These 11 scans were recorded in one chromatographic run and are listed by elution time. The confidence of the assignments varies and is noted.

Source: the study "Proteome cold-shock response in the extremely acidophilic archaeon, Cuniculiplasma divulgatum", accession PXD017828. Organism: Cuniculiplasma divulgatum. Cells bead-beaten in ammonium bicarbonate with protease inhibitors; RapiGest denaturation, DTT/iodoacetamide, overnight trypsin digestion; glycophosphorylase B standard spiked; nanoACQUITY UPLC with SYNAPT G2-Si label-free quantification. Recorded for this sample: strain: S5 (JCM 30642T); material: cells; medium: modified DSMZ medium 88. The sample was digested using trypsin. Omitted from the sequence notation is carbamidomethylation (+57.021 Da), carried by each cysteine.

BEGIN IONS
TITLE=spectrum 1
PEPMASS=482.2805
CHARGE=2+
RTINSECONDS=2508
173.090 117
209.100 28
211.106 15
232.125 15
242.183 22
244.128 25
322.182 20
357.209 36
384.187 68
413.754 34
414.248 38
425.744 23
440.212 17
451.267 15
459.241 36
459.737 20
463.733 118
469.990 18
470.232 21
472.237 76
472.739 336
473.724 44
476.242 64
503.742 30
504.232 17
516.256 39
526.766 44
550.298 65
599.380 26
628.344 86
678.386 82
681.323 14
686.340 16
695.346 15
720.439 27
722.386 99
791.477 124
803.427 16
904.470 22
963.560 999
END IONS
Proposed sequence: IKDIIHAPG - almost certain, 98%
Elemental formula: C44H74N12O12
Precursor mass error: -8.8 ppm
Bonds covered: 5 of 8
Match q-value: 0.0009
Protein's organism: Cuniculiplasma divulgatum
Order not fixed by the main ion series: I4-H6, P8-G9
Fragment ions: precursor+ at 963.560, b7+ at 791.477, y2+ at 173.090, y7+ at 722.386, b3+ at 357.209, b6+ at 720.439, y3+ at 244.128, y8++ at 425.744, b2+ at 242.183

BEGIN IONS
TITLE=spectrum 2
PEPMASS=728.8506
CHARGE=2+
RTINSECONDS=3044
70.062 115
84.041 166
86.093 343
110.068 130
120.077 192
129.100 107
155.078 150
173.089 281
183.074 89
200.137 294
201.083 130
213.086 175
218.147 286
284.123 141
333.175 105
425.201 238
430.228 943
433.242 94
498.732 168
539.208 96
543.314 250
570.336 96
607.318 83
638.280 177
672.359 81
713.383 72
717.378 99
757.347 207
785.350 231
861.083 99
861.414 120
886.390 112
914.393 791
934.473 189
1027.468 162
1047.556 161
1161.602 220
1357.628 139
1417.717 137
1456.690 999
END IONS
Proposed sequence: VGDMAPDVELPDAK - about even, 40%
Fragment ions: precursor+ at 1456.690, y4+ at 430.228, b9+ at 914.393, y2+ at 218.147, y5+ at 543.314, b8+ at 785.350, b10+ at 1027.468, APD internal at 284.123, y13+ at 1357.628, a9+ at 886.390, y3+ at 333.175, y6+ at 672.359

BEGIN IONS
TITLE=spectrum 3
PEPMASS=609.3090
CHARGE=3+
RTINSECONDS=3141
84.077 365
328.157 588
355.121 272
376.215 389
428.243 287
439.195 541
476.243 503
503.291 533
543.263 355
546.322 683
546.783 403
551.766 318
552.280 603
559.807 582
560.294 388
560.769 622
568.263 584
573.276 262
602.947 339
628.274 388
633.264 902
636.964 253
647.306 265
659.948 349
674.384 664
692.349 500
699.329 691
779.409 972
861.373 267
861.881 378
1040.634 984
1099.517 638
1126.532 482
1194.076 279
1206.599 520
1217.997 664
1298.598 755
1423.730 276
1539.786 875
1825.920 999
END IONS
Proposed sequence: GDLGVEMPVHEVTVSQK as its M+1 isotope - about even, 40%
Fragment ions: y14+ at 1539.786, y12++ at 692.349

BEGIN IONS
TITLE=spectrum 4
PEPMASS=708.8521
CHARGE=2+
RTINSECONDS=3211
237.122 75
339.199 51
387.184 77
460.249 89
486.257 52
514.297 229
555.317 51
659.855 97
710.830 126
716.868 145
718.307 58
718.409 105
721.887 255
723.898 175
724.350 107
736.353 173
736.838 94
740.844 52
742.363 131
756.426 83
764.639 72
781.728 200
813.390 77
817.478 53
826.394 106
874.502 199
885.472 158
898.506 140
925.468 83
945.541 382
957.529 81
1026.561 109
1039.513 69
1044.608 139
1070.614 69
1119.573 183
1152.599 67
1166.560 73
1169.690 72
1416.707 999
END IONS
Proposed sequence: TYLNVTFSSEGAK - highly likely, 85%
Elemental formula: C63H97N15O22
Precursor mass error: -2.5 ppm
Bonds covered: 4 of 12
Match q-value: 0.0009
Protein's organism: Cuniculiplasma divulgatum
Order not fixed by the main ion series: T1-Y2, T6-K13
Fragment ions: precursor+ at 1416.707, y8+ at 826.394, y9+ at 925.468, y4-NH3+ at 387.184, a2+ at 237.122, y10+ at 1039.513, y11+ at 1152.599

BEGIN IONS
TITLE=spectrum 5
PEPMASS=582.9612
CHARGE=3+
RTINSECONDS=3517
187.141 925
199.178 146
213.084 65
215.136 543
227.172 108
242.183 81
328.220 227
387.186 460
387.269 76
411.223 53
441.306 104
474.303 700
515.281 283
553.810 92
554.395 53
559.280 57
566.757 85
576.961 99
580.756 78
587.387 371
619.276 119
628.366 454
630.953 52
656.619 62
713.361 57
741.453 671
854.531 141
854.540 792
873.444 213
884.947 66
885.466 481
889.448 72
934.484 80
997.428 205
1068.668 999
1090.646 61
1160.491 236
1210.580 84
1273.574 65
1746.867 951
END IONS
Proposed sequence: DGSTLHVDN(deam)GYISLVR - about even, 55%
Fragment ions: precursor+ at 1746.867, y4+ at 474.303, y5+ at 587.387, b11+ at 1160.491, b10+ at 997.428, precursor-H2O+++ at 576.961, b11++ at 580.756, y3+ at 387.269, b12+ at 1273.574

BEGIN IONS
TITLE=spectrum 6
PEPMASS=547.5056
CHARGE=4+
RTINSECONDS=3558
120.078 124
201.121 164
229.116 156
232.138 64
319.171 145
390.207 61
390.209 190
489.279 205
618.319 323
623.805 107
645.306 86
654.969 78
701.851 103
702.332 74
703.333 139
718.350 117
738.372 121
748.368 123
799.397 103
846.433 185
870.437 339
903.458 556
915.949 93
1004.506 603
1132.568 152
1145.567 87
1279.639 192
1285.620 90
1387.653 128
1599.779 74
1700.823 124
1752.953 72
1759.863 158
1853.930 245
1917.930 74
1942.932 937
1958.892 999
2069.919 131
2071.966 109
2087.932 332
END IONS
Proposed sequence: no peptide assigned

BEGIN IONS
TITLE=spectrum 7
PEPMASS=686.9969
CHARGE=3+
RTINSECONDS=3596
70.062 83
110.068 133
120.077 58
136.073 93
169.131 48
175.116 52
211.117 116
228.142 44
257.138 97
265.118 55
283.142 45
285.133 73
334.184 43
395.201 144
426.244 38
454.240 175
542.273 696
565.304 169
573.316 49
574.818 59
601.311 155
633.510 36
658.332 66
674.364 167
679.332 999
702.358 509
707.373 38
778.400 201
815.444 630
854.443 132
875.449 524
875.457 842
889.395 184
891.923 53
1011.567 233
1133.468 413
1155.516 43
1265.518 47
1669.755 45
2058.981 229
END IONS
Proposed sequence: YLIDN(deam)GVKPEDFNSFGSR - about even, 45%
Fragment ions: precursor+ at 2058.981, immonium Y at 136.073, y16++ at 891.923, y1+ at 175.116, y15+ at 1669.755, y10+ at 1155.516

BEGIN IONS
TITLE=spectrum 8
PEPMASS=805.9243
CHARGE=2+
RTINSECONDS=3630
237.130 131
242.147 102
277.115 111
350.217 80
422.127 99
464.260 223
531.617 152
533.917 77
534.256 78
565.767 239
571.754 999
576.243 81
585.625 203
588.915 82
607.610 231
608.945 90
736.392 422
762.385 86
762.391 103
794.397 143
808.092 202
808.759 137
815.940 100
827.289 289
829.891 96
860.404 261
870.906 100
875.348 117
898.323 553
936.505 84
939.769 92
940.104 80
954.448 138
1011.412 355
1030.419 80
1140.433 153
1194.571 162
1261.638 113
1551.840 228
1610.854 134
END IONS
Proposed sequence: VHINPNSLFDVQ(deam)VK - about even, 55%
Fragment ions: y6+ at 736.392, b4+ at 464.260, precursor+ at 1610.854, b2+ at 237.130, y11+ at 1261.638, b7+ at 762.391, y8+ at 936.505, b3+ at 350.217

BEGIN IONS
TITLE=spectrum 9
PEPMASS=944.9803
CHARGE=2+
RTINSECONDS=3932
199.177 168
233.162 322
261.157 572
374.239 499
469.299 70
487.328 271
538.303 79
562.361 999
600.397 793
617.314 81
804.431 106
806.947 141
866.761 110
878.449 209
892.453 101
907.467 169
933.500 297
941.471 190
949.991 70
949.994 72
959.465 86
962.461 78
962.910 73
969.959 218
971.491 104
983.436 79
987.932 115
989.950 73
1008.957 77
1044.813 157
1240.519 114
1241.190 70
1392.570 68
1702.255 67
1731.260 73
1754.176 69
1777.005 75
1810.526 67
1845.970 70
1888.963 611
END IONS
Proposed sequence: YLALVGDPVTNEPIGTTE - about even, 60%
Fragment ions: precursor+ at 1888.963, y6+ at 617.314

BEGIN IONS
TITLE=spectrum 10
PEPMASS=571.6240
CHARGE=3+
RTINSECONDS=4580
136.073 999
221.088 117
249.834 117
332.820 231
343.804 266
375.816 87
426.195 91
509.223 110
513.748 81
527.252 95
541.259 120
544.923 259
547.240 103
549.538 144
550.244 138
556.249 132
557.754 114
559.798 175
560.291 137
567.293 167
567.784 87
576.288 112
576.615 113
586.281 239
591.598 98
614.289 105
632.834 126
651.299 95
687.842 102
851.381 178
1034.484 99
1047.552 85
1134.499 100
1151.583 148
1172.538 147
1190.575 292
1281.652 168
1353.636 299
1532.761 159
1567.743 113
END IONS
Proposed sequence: no reliable match

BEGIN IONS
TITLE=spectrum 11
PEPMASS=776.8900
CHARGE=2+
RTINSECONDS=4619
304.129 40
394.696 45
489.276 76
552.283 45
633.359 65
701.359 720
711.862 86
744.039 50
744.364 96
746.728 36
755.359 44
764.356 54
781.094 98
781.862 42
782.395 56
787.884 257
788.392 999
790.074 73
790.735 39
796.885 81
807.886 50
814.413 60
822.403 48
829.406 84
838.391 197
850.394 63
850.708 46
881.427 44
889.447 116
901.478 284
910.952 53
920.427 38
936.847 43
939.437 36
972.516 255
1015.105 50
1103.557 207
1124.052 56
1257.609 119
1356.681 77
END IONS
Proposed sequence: GISYIVSELSADGEL - about even, 60%
Fragment ions: b6+ at 633.359, y9+ at 920.427